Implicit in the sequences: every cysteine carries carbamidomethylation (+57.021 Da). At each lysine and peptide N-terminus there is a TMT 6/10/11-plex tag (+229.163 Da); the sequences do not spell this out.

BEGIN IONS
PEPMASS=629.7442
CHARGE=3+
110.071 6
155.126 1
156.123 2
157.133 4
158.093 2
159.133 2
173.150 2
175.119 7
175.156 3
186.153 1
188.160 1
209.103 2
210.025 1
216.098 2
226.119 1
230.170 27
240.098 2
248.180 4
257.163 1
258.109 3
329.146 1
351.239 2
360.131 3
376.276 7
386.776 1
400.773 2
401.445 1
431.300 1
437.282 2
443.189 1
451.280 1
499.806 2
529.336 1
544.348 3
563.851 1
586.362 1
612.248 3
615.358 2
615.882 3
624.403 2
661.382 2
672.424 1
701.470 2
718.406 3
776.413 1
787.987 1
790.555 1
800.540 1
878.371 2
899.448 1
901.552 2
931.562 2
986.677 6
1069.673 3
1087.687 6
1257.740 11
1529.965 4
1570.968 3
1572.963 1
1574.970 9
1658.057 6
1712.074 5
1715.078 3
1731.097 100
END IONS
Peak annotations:
y1 +K	376.28
y3^2+ +KQ	431.30
y5 +PE	1087.69
y5^2+	544.35
b2 +NK	701.47
b2^2+	351.24
b3 +V	800.54
b3^2+	400.77
y5-H2O	1069.67
whole tag	230.17
Proposed peptide: NKVPEKQK (85%)
Calculated monoisotopic mass: 1886.2125 Da | Precursor error: -0.9 ppm | Intensity explained: 19% | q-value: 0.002 | Precursor neutral mass: 1886.211 Da

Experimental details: Sampled organism(s): Homo sapiens. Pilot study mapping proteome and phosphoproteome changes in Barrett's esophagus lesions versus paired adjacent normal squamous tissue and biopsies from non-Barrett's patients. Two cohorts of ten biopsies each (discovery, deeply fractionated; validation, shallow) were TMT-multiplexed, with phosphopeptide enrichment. Conditions of this sample: material: esophageal biopsy; multiplexed: Barrett's esophagus, paired adjacent normal and non-Barrett's control biopsies. Protease for the digest: trypsin. Tandem mass spectra were obtained on Q Exactive HF-X. Fragments with a clear isotope pattern were recalculated as singly charged ions.